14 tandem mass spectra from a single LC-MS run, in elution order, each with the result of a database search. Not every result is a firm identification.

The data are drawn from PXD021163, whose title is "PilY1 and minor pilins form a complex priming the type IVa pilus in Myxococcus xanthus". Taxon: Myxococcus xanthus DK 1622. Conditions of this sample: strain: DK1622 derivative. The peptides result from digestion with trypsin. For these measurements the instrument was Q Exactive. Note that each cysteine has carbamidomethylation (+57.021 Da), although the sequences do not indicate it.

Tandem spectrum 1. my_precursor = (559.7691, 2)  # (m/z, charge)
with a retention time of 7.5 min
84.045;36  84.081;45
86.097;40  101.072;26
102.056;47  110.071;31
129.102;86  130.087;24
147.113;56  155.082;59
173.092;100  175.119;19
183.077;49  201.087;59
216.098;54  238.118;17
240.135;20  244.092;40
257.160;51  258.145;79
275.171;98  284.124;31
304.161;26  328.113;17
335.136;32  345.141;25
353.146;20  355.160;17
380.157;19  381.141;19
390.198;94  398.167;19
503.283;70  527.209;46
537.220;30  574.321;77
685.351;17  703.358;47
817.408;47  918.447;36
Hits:
- EATNEALDQK: very high
Precursor neutral mass: 1117.524 Da
Annotation:
y(1): 147.113
y(2): 275.171
y(3): 390.198
y(4): 503.283
y(5): 574.321
y(6): 703.358
y(7): 817.408
y(8): 918.447
b(2): 201.087
y(1)-H2O: 129.102
y(1)-NH3: 130.087
y(2)-H2O: 257.160
y(2)-NH3: 258.145
y(6)-H2O: 685.351
b(2)-H2O: 183.077
b(3)-H2O: 284.124
b(4)-H2O: 398.167
b(5)-H2O: 527.209
a(1): 102.056
a(2): 173.092
internal TN: 216.098
internal NE: 244.092
internal TNE: 345.141
E-H2O immonium: 84.045
K-NH3 immonium: 84.081
L/I immonium: 86.097
Q immonium: 101.072

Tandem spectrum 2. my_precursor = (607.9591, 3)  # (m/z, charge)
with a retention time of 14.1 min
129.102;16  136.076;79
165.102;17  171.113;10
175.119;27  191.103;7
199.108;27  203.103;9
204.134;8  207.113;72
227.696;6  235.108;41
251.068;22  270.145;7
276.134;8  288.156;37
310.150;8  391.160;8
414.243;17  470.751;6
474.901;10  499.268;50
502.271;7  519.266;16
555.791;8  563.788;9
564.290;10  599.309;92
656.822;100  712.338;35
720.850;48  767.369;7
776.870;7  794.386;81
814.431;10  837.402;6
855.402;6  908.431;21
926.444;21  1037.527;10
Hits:
- AYFQDAEGGQGQRPAAR: very high
Precursor neutral mass: 1820.855 Da
Annotation:
y(1): 175.119
y(4): 414.243
y(10)²⁺: 499.268
y(11)²⁺: 563.788
y(12)²⁺: 599.309
y(13)²⁺: 656.822
y(14)²⁺: 720.850
y(15)²⁺: 794.386
b(2): 235.108
y(14)-NH3²⁺: 712.338
a(2): 207.113
internal FQ: 276.134
internal FQD: 391.160
Y immonium: 136.076
y(11)²⁺ M+1: 564.290

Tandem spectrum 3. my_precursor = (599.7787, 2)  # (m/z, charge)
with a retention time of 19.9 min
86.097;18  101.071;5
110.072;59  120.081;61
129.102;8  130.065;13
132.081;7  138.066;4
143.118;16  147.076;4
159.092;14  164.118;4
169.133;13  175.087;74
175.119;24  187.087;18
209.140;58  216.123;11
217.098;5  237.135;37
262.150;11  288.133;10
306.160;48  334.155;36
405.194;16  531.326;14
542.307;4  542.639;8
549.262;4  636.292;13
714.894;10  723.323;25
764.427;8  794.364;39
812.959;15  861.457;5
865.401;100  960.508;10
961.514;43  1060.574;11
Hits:
- FWAASSGTESR: very high
Precursor neutral mass: 1197.543 Da
Annotation:
y(1): 175.119
y(2): 262.150
y(5): 549.262
y(6): 636.292
y(7): 723.323
y(8): 794.364
y(9): 865.401
b(2): 334.155
b(3): 405.194
a(2): 306.160
F immonium: 120.081
W immonium: 159.092

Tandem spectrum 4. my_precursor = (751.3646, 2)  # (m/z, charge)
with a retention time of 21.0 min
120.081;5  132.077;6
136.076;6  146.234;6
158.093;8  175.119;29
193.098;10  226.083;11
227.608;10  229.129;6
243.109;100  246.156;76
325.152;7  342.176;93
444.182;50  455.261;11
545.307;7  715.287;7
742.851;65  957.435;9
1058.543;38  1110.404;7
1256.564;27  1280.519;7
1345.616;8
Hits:
- RDGDAAELEAVEAR: high
Precursor neutral mass: 1500.715 Da
Annotation:
y(1): 175.119
y(2): 246.156
y(5): 545.307
y(10): 1058.543
y(13): 1345.616
b(4): 444.182
b(7): 715.287
b(9): 957.435
b(12): 1256.564
y(1)-NH3: 158.093
y(2)-NH3: 229.129
prec-NH3²⁺: 742.851

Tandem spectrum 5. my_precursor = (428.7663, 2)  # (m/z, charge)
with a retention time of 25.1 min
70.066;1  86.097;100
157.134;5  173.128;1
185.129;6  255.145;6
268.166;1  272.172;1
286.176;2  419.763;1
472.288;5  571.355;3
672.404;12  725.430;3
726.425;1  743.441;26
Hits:
- IASLIPSR: moderate
- IASLISPR: very low
Precursor neutral mass: 855.518 Da
Annotation (best match):
y(4): 472.288
y(6): 672.404
y(7): 743.441
b(2): 185.129
y(7)-H2O: 725.430
y(7)-NH3: 726.425
a(2): 157.134
prec-H2O²⁺: 419.763
P immonium: 70.066
L/I immonium: 86.097

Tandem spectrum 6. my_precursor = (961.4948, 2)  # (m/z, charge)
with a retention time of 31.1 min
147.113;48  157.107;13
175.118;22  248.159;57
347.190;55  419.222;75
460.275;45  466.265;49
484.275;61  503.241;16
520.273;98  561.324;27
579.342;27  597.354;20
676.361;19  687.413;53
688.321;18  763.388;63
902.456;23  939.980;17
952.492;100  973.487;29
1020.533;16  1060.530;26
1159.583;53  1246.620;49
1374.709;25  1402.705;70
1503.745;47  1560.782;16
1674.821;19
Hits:
- RDLSSETLASVSGVTGNTK: very high
Precursor neutral mass: 1920.975 Da
Annotation:
y(1): 147.113
y(2): 248.159
y(4): 419.222
y(5): 520.273
y(7): 676.361
y(8): 763.388
y(11): 1020.533
b(6): 688.321
b(8): 902.456
b(9): 973.487
b(10): 1060.530
b(11): 1159.583
b(12): 1246.620
b(14): 1402.705
b(15): 1503.745
b(16): 1560.782
b(17): 1674.821
y(5)-NH3: 503.241
a(14): 1374.709
prec-H2O²⁺: 952.492

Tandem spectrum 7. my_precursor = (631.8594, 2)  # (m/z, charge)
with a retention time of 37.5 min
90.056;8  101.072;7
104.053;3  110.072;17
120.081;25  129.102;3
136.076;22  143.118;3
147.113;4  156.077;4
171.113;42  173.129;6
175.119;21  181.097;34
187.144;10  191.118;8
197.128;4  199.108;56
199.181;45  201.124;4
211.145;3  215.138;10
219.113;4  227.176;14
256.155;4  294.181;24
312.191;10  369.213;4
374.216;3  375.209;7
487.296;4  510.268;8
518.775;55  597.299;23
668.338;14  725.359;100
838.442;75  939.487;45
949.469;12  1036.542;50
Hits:
- LLPTLGASATYR: very high
Precursor neutral mass: 1261.704 Da
Annotation:
y(1): 175.119
y(4): 510.268
y(5): 597.299
y(6): 668.338
y(7): 725.359
y(8): 838.442
y(9): 939.487
y(10): 1036.542
y(10)²⁺: 518.775
b(2): 227.176
a(2): 199.181
internal LG-CO: 143.118
internal LG: 171.113
internal PT-H2O: 181.097
internal TL-CO: 187.144
internal TL-H2O: 197.128
internal PT: 199.108
internal LP: 211.145
internal TL: 215.138
internal LPT-H2O: 294.181
internal LPT: 312.191
internal PTLG: 369.213
Y immonium: 136.076

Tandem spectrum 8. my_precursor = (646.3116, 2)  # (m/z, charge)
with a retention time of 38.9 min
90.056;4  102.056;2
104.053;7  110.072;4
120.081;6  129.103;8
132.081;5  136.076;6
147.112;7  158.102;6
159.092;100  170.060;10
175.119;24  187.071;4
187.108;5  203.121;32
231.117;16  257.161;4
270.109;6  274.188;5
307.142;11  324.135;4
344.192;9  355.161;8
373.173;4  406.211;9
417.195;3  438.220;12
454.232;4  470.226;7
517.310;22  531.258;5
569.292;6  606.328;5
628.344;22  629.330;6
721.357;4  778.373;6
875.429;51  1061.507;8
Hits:
- MVWPGDTVVCK: very high
Precursor neutral mass: 1290.609 Da
Annotation:
y(1): 147.112
y(2): 307.142
y(3): 406.211
y(5): 606.328
y(6): 721.357
y(7): 778.373
y(8): 875.429
y(8)²⁺: 438.220
y(9): 1061.507
y(9)²⁺: 531.258
b(2): 231.117
b(3): 417.195
y(1)-H2O: 129.103
a(2): 203.121
internal PGD: 270.109
internal GDTV: 373.173
internal PGDTV: 470.226
internal PGDTVV: 569.292
M immonium: 104.053
W immonium: 159.092

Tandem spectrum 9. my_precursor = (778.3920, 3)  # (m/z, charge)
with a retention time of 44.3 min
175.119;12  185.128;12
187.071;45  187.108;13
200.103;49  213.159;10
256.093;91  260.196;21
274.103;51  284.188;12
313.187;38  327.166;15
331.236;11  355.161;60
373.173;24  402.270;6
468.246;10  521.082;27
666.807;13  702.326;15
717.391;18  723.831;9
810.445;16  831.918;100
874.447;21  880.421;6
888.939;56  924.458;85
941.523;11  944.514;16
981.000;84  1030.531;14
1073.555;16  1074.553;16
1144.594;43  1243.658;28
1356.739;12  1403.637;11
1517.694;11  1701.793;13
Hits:
- DASVLANPQSEEERELYAAIK: high
Precursor neutral mass: 2332.154 Da
Annotation:
y(2): 260.196
y(3): 331.236
y(4): 402.270
y(14)²⁺: 831.918
y(15)²⁺: 888.939
y(16)²⁺: 924.458
y(17)²⁺: 981.000
y(18)²⁺: 1030.531
b(2): 187.071
b(3): 274.103
b(4): 373.173
y(15)-NH3²⁺: 880.421
b(3)-H2O: 256.093
b(4)-H2O: 355.161
b(5)-H2O: 468.246
internal LA: 185.128
internal SV: 187.108
internal VL: 213.159

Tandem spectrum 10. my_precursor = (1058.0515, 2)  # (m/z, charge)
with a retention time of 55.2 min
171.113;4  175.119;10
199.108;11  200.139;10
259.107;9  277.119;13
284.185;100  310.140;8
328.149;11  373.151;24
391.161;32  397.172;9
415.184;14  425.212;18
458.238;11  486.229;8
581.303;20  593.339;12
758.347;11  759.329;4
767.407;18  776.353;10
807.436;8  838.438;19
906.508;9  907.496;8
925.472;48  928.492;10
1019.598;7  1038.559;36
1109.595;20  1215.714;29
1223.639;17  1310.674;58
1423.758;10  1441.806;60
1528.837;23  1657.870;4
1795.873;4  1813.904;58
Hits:
- TSAPTESPEPVLVVDYAALR: very high
Precursor neutral mass: 2114.088 Da
Annotation:
y(1): 175.119
y(5): 593.339
y(7): 807.436
y(8): 906.508
y(9): 1019.598
y(11): 1215.714
y(13): 1441.806
y(14): 1528.837
y(15): 1657.870
y(17)²⁺: 928.492
internal PTE-H2O: 310.140
internal PTE: 328.149
internal PTES: 415.184

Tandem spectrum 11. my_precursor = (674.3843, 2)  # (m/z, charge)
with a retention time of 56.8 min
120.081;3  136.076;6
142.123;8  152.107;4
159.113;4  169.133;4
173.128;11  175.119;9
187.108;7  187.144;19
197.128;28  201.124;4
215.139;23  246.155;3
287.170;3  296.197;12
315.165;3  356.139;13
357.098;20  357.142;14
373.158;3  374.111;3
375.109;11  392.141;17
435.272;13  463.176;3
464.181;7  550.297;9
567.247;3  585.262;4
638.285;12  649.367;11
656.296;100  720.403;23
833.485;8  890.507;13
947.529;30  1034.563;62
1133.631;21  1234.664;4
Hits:
- LTVSGGLAVDFLR: very high
Precursor neutral mass: 1346.754 Da
Annotation:
y(1): 175.119
y(3): 435.272
y(4): 550.297
y(5): 649.367
y(6): 720.403
y(7): 833.485
y(8): 890.507
y(9): 947.529
y(10): 1034.563
y(11): 1133.631
b(2): 215.139
b(2)-H2O: 197.128
b(3)-H2O: 296.197
a(2): 187.144
internal VS-CO: 159.113
internal TV-CO: 173.128
internal VS: 187.108
internal TV: 201.124
internal SGGL: 315.165
F immonium: 120.081

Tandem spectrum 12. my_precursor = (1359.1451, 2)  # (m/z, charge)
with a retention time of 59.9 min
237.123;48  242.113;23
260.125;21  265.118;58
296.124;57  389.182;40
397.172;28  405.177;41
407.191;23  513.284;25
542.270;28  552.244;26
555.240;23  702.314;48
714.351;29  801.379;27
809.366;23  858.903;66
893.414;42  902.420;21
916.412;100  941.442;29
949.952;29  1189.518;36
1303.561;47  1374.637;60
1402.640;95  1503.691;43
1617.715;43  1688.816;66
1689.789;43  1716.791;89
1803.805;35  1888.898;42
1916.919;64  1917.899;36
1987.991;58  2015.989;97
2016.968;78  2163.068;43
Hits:
- IRNESNSDSWNVTNVSLVFSATYN: very high
Precursor neutral mass: 2716.276 Da
Annotation:
y(2): 296.124
y(3): 397.172
y(5): 555.240
y(6): 702.314
b(4): 513.284
b(6): 714.351
b(7): 801.379
b(8): 916.412
b(10): 1189.518
b(11): 1303.561
b(12): 1402.640
b(13): 1503.691
b(14): 1617.715
b(14)²⁺: 809.366
b(15): 1716.791
b(15)²⁺: 858.903
b(16): 1803.805
b(16)²⁺: 902.420
b(17): 1916.919
b(18): 2015.989
b(19): 2163.068
b(16)-H2O²⁺: 893.414
b(17)-H2O²⁺: 949.952
a(12): 1374.637
a(18): 1987.991
internal TY-CO: 237.123
internal SAT-H2O: 242.113
internal SAT: 260.125
internal TY: 265.118
internal FSAT: 407.191

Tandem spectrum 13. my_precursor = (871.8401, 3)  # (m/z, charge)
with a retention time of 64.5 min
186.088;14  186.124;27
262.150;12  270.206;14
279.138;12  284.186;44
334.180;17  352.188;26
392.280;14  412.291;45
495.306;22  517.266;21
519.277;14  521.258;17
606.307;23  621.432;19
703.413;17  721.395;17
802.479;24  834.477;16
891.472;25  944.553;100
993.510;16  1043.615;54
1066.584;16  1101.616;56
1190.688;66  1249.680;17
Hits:
- IGKLAQQLLSNEKFVAAVQTLVSR: high
Precursor neutral mass: 2612.498 Da
Annotation:
y(2): 262.150
y(6): 703.413
y(7): 802.479
y(9): 944.553
y(10): 1043.615
y(11): 1190.688
y(20)²⁺: 1101.616
b(4): 412.291
internal GK: 186.124

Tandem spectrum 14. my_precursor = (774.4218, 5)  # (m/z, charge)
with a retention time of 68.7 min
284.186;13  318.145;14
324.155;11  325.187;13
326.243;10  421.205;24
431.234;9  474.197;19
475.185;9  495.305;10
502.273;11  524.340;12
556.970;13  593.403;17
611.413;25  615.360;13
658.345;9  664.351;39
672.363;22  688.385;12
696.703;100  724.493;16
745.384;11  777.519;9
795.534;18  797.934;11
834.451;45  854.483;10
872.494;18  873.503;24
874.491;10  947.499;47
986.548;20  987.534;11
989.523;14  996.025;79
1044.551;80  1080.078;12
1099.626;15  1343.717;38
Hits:
- LVLATLLALDNPNFDVAPPPEPQVPEKTDTGVLVER: high
Precursor neutral mass: 3867.073 Da
Annotation:
y(9): 989.523
y(12): 1343.717
y(12)²⁺: 672.363
y(15)²⁺: 834.451
y(17)²⁺: 947.499
y(18)²⁺: 996.025
y(18)³⁺: 664.351
y(19)²⁺: 1044.551
y(19)³⁺: 696.703
y(20)²⁺: 1080.078
b(3): 326.243
b(6): 611.413
b(7): 724.493
b(8): 795.534
b(6)-H2O: 593.403
b(8)-H2O: 777.519
internal PPE: 324.155
internal PQV: 325.187
internal PPPE: 421.205
internal PNFD: 474.197